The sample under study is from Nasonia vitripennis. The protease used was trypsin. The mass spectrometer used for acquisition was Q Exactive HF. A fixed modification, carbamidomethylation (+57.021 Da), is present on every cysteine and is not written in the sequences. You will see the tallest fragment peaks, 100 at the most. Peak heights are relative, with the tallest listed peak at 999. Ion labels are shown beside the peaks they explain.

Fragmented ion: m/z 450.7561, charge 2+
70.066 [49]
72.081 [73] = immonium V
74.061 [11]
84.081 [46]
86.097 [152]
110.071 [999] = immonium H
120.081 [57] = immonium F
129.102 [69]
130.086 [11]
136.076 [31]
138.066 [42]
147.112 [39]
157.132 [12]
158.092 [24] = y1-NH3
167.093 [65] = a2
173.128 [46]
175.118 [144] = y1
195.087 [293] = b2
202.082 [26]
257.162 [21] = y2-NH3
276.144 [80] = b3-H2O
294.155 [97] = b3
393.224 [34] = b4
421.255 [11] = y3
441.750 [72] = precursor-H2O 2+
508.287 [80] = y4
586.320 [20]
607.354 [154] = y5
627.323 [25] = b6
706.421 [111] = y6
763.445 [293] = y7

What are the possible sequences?
HGVVSFVR (confidence 99%)